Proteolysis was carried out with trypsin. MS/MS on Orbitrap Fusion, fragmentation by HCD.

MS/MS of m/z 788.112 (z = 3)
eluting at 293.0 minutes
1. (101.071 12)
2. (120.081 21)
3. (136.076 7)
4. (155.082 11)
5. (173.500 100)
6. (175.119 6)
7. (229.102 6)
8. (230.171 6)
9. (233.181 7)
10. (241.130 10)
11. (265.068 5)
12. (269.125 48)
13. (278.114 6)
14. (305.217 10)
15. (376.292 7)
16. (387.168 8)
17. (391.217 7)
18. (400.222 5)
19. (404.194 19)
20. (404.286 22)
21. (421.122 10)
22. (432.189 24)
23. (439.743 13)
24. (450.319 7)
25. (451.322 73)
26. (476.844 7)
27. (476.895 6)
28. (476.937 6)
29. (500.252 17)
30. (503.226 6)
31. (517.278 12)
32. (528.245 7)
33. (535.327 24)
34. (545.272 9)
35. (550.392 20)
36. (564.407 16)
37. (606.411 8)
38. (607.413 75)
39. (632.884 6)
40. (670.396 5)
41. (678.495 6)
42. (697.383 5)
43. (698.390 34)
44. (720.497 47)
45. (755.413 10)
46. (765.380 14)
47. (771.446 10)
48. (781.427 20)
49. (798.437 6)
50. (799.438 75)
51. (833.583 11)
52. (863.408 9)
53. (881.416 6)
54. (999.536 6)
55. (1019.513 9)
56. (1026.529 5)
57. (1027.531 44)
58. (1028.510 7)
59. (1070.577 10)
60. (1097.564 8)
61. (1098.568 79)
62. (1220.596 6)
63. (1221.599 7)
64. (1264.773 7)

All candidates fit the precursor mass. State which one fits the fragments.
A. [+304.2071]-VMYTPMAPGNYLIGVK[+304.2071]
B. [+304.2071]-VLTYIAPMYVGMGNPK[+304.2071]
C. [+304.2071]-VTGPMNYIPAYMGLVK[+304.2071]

[+304.2071]-VMYTPMAPGNYLIGVK[+304.2071] (A). Matched b and y ion counts: 13 for A, 2 for B and 4 for C.

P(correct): 99%
Peak identities:
y(1)	451.322
y(2)	550.392
y(3)	607.413
y(4)	720.497
y(5)	833.583
y(9)	1264.773
y(9)^2	632.884
b(1)	404.286
b(2)	535.327
b(3)	698.390
b(4)	799.438
b(6)	1027.531
b(7)	1098.568
b(4)-H2O	781.427
a(1)	376.292
a(3)	670.396
a(4)	771.446
a(6)	999.536
a(7)	1070.577
int. PG	155.082
int. PM	229.102
int. PGN	269.125
int. NY	278.114
int. PGNY	432.189
int. PGNYL	545.272
Y immonium	136.076
whole tag	305.217